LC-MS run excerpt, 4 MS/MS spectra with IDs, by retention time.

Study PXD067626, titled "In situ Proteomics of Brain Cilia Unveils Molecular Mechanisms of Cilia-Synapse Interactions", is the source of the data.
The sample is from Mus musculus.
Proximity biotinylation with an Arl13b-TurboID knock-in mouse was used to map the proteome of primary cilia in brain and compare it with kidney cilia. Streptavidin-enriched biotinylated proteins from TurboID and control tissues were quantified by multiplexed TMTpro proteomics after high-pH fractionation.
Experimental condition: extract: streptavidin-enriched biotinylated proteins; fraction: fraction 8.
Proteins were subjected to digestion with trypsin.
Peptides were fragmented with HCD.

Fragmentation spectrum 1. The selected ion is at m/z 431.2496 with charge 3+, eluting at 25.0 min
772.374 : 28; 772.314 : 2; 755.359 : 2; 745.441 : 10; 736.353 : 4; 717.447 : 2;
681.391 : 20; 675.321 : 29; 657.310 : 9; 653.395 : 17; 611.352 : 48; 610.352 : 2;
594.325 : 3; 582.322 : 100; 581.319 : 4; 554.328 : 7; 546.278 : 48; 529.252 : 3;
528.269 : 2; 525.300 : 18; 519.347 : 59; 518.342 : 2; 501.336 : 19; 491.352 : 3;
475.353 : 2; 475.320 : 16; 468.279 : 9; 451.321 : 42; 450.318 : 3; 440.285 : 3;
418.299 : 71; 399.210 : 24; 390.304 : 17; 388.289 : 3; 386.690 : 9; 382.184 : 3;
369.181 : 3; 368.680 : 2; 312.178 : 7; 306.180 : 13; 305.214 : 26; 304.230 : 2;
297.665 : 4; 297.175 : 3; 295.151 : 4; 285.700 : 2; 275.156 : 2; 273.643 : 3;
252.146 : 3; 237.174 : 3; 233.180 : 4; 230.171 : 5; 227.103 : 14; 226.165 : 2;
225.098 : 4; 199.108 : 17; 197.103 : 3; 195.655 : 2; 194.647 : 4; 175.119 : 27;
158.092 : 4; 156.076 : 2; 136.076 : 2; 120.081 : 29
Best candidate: [TMTpro]-LTPEEIER at M+1
ID confidence: probable, 85%
Lower-ranked matches: something else (outside chance, 15%)
Matched intensity: 41%
Bonds covered: 5 of 7
Peak identities: 418.299 b1 | 519.347 b2 | 546.278 y4 | 675.321 y5 | 772.374 y6 | 175.119 y1 | 501.336 b2-H2O | 390.304 a1 | 745.441 b4 | 657.310 y5-H2O | 386.690 y6 2+ | 158.092 y1-NH3 | 491.352 a2 | 273.643 y4 2+ | 529.252 y4-NH3 | 528.269 y4-H2O | 755.359 y6-NH3

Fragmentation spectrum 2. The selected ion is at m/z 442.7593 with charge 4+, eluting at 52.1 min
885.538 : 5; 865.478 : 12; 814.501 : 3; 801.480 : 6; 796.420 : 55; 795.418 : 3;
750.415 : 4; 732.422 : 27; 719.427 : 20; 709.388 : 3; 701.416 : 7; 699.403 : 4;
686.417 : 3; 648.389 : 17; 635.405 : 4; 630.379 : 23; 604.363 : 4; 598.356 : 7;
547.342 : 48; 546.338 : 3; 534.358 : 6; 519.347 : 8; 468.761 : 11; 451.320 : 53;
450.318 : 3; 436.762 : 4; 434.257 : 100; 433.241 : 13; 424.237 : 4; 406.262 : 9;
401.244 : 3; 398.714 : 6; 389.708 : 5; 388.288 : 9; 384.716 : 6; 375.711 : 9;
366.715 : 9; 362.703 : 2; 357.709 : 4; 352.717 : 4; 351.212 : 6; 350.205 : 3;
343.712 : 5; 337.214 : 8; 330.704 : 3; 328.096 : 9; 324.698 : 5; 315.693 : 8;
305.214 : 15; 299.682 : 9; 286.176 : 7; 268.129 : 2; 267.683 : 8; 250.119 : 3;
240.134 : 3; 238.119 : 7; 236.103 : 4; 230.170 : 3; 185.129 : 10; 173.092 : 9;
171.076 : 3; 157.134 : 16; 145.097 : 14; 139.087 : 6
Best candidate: [TMTpro]-EITALAPS[Dehydrated]TM[Oxidation]K[TMTpro]
ID confidence: probable, 90%
Lower-ranked matches: nothing close
Precursor mass error: -0.9 ppm
Matched intensity: 72%
Bonds covered: 10 of 10
Peak identities: 434.257 b1 | 451.320 y1 | 547.342 b2 | 630.379 b3-H2O | 719.427 b4 | 648.389 b3 | 157.134 int. AL-CO | 305.214 intact tag | 145.097 int. TA-CO | 433.241 y5 2+ | 865.478 y5 | 468.761 y6 2+ | 185.129 int. AL | 406.262 a1 | 299.682 y2 2+ | 173.092 int. TA | 375.711 y4-H2O 2+ | 267.683 y2-CH4SO 2+ | 519.347 a2 | 598.356 y2 | 701.416 b4-H2O | 286.176 int. ITA | 238.119 int. APS[Dehydrated] | 384.716 y4 2+ | 801.480 y5-CH4SO | 534.358 y2-CH4SO | 885.538 b6-H2O | 436.762 y6-CH4SO 2+ | 352.717 y4-CH4SO 2+ | 424.237 y5-H2O 2+ | 750.415 y4-H2O | 635.405 y3-CH4SO | 699.403 y3 | 250.119 int. PS[Dehydrated]T-H2O | 350.205 y3 2+ | 171.076 int. S[Dehydrated]T | 814.501 b5-H2O | 401.244 y5-CH4SO 2+ | 268.129 int. PS[Dehydrated]T

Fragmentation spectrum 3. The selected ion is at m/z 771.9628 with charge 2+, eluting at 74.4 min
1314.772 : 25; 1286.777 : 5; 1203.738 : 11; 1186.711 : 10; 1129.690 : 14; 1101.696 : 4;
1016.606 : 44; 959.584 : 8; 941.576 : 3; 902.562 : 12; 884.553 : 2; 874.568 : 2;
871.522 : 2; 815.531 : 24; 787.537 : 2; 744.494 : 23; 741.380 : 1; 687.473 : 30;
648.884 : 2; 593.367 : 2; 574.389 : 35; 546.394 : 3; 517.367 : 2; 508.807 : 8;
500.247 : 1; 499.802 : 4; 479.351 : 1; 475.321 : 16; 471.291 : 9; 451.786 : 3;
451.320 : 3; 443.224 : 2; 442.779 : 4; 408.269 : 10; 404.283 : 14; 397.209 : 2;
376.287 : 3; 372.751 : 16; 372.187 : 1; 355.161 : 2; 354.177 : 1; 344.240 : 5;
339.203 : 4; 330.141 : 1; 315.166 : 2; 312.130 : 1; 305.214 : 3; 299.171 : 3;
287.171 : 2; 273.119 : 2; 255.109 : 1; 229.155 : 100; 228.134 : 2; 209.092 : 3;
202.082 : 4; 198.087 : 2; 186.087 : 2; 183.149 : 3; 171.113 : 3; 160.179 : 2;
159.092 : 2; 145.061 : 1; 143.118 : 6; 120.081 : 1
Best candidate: [TMTpro]-VAVLGASGGIGQPL
ID confidence: secure, 99%
Lower-ranked matches: nothing close
Precursor mass error: +0.6 ppm
Matched intensity: 79%
Bonds covered: 12 of 13
Peak identities: 229.155 y2 | 1016.606 b9 | 574.389 b3 | 687.473 b4 | 1314.772 b12 | 815.531 b6 | 744.494 b5 | 475.321 b2 | 404.283 b1 | 1129.690 b10 | 902.562 b7 | 1186.711 b11 | 959.584 b8 | 143.118 int. AV-CO | 1286.777 a12 | 202.082 int. SGG | 1101.696 a10 | 339.203 y3-H2O | 376.287 a1 | 941.576 b8-H2O | 171.113 int. AV | 546.394 a3 | 299.171 int. IGQ | 305.214 intact tag | 787.537 a6 | 884.553 b7-H2O | 186.087 int. GQ | 228.134 int. GGI | 397.209 y4-NH3 | 273.119 int. GASG | 874.568 a7 | 315.166 int. SGGI | 145.061 int. SG

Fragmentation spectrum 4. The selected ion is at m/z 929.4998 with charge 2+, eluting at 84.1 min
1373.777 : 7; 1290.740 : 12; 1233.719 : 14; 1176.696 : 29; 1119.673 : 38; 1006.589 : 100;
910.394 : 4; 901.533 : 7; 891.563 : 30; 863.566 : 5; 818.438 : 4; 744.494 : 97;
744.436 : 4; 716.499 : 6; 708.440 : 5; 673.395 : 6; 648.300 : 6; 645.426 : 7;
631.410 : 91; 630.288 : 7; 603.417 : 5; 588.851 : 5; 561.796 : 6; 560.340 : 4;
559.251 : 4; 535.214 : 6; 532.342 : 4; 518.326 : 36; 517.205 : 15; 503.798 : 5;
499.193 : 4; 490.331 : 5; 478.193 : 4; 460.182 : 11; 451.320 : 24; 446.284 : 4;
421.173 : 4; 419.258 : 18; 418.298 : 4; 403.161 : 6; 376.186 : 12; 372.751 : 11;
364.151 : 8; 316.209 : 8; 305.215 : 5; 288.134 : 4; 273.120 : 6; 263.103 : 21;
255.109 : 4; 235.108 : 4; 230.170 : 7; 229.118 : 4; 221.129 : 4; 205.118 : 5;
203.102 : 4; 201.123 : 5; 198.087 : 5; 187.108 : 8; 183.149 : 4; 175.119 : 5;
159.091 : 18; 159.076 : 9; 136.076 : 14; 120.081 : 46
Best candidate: [TMTpro]-NVLIFDLGGGTFDVS
ID confidence: secure, 99%
Lower-ranked matches: nothing close
Precursor mass error: +0.3 ppm
Matched intensity: 72%
Bonds covered: 11 of 14
Peak identities: 1006.589 b6 | 744.494 b4 | 631.410 b3 | 120.081 imm. F | 1119.673 b7 | 518.326 b2 | 891.563 b5 | 1176.696 b8 | 263.103 int. FD | 419.258 b1 | 1233.719 b9 | 376.186 int. IFD | 1290.740 b10 | 159.076 int. GT | 364.151 int. TFD | 187.108 y2-H2O | 1373.777 b11-H2O | 273.120 int. GGGT | 716.499 a4 | 201.123 int. DL-CO | 205.118 y2 | 863.566 a5 | 603.417 a3 | 490.331 a2 | 305.215 intact tag | 421.173 int. GTFD | 235.108 int. FD-CO | 229.118 int. DL